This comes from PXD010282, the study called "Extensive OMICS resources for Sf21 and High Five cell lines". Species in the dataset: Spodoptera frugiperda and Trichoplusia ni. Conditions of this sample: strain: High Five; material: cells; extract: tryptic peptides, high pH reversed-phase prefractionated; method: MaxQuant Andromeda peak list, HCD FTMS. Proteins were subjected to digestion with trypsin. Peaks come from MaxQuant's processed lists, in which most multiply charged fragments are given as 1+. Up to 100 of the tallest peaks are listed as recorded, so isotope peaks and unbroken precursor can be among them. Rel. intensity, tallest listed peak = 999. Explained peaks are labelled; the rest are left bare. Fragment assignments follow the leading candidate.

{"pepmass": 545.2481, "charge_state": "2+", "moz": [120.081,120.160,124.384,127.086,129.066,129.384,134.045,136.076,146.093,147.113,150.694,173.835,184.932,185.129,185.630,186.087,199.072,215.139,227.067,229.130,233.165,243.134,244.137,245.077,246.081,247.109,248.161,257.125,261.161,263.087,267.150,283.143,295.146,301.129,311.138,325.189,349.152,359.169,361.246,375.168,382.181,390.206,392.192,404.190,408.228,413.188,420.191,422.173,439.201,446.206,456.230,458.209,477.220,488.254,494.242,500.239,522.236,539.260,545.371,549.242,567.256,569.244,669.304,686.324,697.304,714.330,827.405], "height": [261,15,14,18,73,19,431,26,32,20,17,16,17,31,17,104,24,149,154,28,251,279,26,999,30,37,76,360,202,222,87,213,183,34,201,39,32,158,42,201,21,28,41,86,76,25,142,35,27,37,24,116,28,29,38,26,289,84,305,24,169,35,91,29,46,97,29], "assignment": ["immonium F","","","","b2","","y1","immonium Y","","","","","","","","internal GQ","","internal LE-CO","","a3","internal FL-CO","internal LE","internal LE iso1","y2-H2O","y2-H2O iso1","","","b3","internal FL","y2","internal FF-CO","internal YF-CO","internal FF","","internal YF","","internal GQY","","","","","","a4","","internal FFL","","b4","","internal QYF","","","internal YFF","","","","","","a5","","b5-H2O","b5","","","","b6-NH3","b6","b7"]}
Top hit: AGQYFFLED
Confidence: 0.99
Modified residues: none
Elemental formula: C52H68N10O16
Theoretical neutral mass: 1088.4815 Da
Precursor mass error: +0.2 ppm
Share of listed intensity explained: 70%
Backbone bonds with an ion: 7 of 8
Observed mass: 1088.482 Da
Order not fixed by the main ion series: A1-G2